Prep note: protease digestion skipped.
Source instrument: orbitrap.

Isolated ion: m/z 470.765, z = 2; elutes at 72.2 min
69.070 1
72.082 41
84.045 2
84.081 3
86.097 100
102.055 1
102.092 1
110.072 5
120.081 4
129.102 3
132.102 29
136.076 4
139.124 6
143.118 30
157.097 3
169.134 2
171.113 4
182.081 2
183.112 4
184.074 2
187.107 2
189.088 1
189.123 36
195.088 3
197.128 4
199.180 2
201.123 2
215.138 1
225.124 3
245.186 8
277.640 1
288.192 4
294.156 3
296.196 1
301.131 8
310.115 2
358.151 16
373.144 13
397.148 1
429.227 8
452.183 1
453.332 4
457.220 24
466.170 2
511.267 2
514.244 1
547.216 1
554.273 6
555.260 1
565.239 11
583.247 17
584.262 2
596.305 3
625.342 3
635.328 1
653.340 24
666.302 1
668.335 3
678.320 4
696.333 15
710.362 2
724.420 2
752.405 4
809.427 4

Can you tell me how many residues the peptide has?
9 residues.

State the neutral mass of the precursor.
939.515 Da, from (m/z − 1.00728) × 2.

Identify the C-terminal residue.
Leucine or isoleucine, symbol L/I.

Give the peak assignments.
[(132.102, "y1 +I"), (189.123, "y2 +G"), (288.192, "y3 +V"), (301.131, "b2 +YH"), (358.151, "b3 +G"), (457.220, "b4 +V"), (554.273, "b5 +P"), (277.640, "b5 2+"), (653.340, "b6 +V"), (752.405, "b7 +V"), (809.427, "b8 +G"), (171.113, "y2-H2O"), (635.328, "b6-H2O"), (429.227, "a4"), (625.342, "a6"), (129.102, "int. GV-CO"), (157.097, "int. GV"), (169.134, "int. VP-CO"), (195.088, "int. HG"), (197.128, "int. VP"), (294.156, "int. HGV"), (296.196, "int. VPV"), (72.082, "imm. V"), (86.097, "imm. L/I"), (110.072, "imm. H"), (136.076, "imm. Y")]

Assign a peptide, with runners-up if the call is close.
YHGVPVVGI
Match confidence: 99%